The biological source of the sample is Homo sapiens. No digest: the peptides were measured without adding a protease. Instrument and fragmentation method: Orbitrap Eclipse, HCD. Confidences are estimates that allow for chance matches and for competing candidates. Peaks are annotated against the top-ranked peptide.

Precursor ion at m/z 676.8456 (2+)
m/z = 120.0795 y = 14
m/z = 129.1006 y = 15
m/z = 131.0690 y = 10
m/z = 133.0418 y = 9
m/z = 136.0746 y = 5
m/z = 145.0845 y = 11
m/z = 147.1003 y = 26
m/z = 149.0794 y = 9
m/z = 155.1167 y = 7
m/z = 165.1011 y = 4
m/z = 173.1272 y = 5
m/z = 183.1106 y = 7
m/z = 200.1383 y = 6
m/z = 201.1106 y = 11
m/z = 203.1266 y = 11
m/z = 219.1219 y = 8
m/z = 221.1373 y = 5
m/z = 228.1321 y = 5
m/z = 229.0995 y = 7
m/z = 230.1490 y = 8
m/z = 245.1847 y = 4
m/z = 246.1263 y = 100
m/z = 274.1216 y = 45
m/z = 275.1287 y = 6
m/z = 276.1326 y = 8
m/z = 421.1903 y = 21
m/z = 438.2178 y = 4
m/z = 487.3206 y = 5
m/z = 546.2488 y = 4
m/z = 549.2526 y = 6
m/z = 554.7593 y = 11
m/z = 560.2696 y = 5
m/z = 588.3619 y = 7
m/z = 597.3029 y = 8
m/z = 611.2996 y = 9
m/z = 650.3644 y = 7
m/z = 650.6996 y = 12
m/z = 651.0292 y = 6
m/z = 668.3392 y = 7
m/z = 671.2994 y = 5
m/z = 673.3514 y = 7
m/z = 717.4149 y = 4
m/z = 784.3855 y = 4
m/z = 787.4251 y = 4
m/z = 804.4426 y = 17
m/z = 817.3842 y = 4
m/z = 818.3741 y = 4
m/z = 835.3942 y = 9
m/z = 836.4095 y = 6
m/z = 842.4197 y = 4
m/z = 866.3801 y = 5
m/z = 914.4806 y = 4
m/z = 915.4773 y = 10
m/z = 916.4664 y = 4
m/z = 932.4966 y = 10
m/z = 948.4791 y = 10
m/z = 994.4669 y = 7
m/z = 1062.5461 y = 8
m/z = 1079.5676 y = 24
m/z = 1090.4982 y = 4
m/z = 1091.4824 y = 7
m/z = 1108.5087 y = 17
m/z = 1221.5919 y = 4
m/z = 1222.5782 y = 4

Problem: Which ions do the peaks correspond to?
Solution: {"245.18": "y2", "487.32": "y4", "588.36": "y5", "717.41": "y6", "804.44": "y7", "932.50": "y8", "1079.57": "y9", "274.12": "b2", "421.19": "b3", "549.25": "b4", "866.38": "b7", "994.47": "b8", "1108.51": "b9", "554.76": "b9^2", "1221.59": "b10", "611.30": "b10^2", "787.43": "y7-NH3", "914.48": "y8-H2O", "915.48": "y8-NH3", "1062.55": "y9-NH3", "1090.50": "b9-H2O", "1091.48": "b9-NH3", "546.25": "b9-NH3^2", "133.04": "a1", "246.13": "a2", "668.34": "precursor-NH3^2", "200.14": "internal-NL-CO", "228.13": "internal-NL", "230.15": "internal-TK", "276.13": "internal-FQ", "120.08": "immonium F"}

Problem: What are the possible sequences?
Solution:
- C[+57.0215]LFQSETKNLL 99%

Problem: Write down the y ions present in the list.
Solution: y2, y4, y5, y6, y7, y8 and y9.

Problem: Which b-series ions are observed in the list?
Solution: b2, b3, b4, b7, b8, b9 and b10.